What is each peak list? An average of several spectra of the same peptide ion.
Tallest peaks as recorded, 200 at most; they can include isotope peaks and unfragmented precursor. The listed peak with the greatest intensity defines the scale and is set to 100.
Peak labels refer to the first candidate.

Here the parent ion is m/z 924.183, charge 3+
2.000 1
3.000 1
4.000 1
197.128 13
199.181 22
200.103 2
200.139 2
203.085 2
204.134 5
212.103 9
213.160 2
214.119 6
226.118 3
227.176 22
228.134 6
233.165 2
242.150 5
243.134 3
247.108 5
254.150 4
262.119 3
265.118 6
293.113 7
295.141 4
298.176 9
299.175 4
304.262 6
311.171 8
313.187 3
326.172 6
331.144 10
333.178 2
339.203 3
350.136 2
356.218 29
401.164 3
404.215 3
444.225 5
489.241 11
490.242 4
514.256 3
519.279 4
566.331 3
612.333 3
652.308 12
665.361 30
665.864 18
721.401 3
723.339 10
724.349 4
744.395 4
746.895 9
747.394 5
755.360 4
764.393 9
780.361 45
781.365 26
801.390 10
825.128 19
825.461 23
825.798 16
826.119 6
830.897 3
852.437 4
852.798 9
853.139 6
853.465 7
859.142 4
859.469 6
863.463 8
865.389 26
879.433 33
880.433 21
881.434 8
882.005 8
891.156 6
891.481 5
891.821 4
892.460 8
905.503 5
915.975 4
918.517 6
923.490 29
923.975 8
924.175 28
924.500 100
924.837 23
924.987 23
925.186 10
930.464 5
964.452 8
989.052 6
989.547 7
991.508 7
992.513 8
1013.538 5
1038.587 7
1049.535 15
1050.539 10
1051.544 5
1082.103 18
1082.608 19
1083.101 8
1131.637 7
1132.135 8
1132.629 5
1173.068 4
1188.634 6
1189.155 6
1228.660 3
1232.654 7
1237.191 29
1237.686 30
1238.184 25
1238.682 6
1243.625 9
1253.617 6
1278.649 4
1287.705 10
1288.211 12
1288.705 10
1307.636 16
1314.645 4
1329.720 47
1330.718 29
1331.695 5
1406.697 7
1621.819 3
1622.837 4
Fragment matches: y7 852.437; y15++ 882.005; y17++ +VD 989.052; y18++ +V 1038.587; y19++ +S 1082.103; y20++ +V 1131.637; y22++ +PN 1237.191; y22+++ 825.128; y23++ +T 1287.705; y24+++ +P 891.156; b2 +VP 197.128; b3 +T 298.176; b10-NH3 991.508; precursor+++ 924.175; b3 isotope 299.175; y22+++ isotope 825.461; y22+++ 2nd isotope 825.798; y22+++ 3rd isotope 826.119; y24+++ isotope 891.481; y24+++ 2nd isotope 891.821; y17++ isotope 989.547; b10-NH3 isotope 992.513; y19++ isotope 1082.608; y19++ 2nd isotope 1083.101; y20++ isotope 1132.135; y20++ 2nd isotope 1132.629; y22++ isotope 1237.686; y22++ 2nd isotope 1238.184; y22++ 3rd isotope 1238.682; y23++ isotope 1288.211; y23++ 2nd isotope 1288.705
Best candidate: VPTPNVSVVDLTVRLEKAATYEQIK [fairly confident, 90%]
Calculated mass: 2769.5276 Da; Explained intensity: 27%; Cleavages seen: 9 of 24; Protein match: Glyceraldehyde-3-phosphate dehydrogenase A (gapA, P0A9B2); Location: 233-257; Order taken from the database: P4-N5, V9-D10, L11-A18, A19-K25

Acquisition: Material from Escherichia coli was analysed. Fragmentation type: HCD.